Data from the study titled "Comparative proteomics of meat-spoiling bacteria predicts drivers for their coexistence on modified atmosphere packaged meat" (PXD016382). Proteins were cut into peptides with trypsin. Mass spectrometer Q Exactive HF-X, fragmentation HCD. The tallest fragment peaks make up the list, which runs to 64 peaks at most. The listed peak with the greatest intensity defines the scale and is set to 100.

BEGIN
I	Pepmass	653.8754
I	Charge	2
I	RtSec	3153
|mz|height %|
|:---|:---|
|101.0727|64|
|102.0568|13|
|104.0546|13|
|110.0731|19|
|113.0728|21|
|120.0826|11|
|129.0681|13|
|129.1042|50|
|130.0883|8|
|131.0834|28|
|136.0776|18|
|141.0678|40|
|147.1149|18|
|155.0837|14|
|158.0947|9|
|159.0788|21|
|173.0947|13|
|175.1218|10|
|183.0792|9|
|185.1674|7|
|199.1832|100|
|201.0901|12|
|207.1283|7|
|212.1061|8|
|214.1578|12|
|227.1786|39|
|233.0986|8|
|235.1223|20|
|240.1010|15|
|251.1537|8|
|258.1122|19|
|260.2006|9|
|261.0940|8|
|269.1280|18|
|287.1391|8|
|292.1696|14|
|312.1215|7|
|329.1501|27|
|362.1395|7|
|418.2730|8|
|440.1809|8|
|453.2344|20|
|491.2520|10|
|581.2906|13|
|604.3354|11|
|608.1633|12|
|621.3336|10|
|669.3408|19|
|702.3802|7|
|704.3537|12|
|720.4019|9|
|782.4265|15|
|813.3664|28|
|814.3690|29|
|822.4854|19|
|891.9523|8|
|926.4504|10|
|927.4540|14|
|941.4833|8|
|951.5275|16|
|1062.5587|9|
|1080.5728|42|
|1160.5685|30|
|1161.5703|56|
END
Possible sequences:
1. LIEEGLSFSAIK, very high, 99%
Modified residues: none | Formula: C60H99N13O19 | Matched intensity: 29% | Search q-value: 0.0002 | Neutral mass: 1305.736 Da
What each peak is:
y1+ +K: 147.1149
y2+ +I: 260.2006
y4+ +SA: 418.2730
y8+: 822.4854
y9+ +E: 951.5275
y10+ +E: 1080.5728
b2+ +LI: 227.1786
y1-H2O+: 129.1042
y1-NH3+: 130.0883
y10-H2O+: 1062.5587
a2+: 199.1832
immonium E: 102.0568
immonium F: 120.0826
Probable second peptide in the scan: GTQAEQIVDTYKIPHISTGDMFR [z=4] - b2+ 159.0788, y1+ 175.1218, b3+ 287.1391, y3+ 453.2344, y7+ 813.3664, y8+ 926.4504, y10+ 1160.5685